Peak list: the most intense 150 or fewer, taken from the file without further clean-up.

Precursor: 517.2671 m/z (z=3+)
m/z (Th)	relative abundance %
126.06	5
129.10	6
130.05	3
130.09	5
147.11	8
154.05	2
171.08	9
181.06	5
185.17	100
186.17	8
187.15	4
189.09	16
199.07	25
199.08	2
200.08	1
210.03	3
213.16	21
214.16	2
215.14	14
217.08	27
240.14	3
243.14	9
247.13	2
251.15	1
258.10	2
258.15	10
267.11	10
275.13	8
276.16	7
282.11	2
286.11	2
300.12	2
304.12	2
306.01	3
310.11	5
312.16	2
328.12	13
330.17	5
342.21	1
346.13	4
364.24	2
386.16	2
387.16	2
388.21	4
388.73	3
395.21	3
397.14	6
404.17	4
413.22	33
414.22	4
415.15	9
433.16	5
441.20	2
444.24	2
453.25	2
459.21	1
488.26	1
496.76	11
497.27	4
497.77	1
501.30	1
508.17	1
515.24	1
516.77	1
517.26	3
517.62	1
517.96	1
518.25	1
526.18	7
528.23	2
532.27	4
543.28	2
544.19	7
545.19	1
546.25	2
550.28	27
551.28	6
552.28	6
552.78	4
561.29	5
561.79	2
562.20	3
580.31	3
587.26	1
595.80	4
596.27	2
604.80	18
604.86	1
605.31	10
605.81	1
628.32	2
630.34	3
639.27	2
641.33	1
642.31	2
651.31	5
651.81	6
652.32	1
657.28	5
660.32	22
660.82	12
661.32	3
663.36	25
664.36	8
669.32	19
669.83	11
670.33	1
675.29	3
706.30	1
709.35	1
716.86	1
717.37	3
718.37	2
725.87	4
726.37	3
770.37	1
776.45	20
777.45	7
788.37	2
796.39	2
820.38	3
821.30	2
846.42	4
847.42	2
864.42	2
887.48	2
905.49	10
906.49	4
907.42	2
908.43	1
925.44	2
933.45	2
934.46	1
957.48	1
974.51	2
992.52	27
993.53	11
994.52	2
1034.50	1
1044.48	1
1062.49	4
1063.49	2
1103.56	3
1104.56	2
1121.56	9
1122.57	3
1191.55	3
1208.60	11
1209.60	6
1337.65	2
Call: VIESESEILHHEK (99%)
Modified residues: none; Calculated monoisotopic mass: 1548.7784 Da; Error: +0.7 ppm; Precursor neutral mass: 1548.779 Da
Fragment annotation: a2 at 185.17, y3 at 413.22, y8 at 992.52, y4 at 550.28, internal ES at 217.08, y5 at 663.36, internal ES-H2O at 199.07, y11-H2O++ at 660.32, b2 at 213.16, y6 at 776.45, y11++ at 669.32, y10++ at 604.80, internal ES-CO at 189.09, internal IE-CO at 215.14, internal ESE-H2O at 328.12, y11-H2O++ 13C at 660.82, y10 at 1208.60, y8++ at 496.76, y11++ 13C at 669.83, y8 13C at 993.53, y10++ 13C at 605.31, y7 at 905.49, internal HE at 267.11, y2-H2O at 258.15, y9 at 1121.56, internal IE at 243.14, y5 13C at 664.36, a2 13C at 186.17, y1 at 147.11, internal HH at 275.13, y6 13C at 777.45, y2 at 276.16, y10 13C at 1209.60, y9-H2O++ at 552.28, y4 13C at 551.28, y1-H2O at 129.10, internal ESES at 433.16, y1-NH3 at 130.09, internal IES at 330.17, y9++ at 561.29, internal ESE at 346.13, y10-H2O++ at 595.80, y12++ at 725.87, y8++ 13C at 497.27, internal LHH at 388.21, y7 13C at 906.49, y3 13C at 414.22, internal HHE at 404.17, y4-H2O at 532.27, y9-H2O++ 13C at 552.78, y12++ 13C at 726.37, y11-H2O++ 13C2 at 661.32, y3-H2O at 395.21, internal LHHE at 517.26, y9 13C at 1122.57, y9-H2O at 1103.56, y6++ at 388.73, y7++ at 453.25, y7-H2O at 887.48, y8 13C2 at 994.52, y7-H2O++ at 444.24, internal ILH at 364.24, y8-H2O at 974.51, y11 at 1337.65, internal SES at 304.12, internal HHE-H2O at 386.16, internal SES-H2O at 286.11, y9++ 13C at 561.79, b2 13C at 214.16, y9-H2O 13C at 1104.56, internal IES-H2O at 312.16, internal HH-CO at 247.13, internal ILHH at 501.30, internal ES-H2O 13C at 200.08, y8++ 13C2 at 497.77, b3 at 342.21, internal IESE at 459.21, internal LH at 251.15, y10++ 13C2 at 605.81, y12-H2O++ at 716.86, y11++ 13C2 at 670.33

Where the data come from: Cleavage enzyme: trypsin. Spectra from Orbitrap Exploris 480, fragmentation method HCD.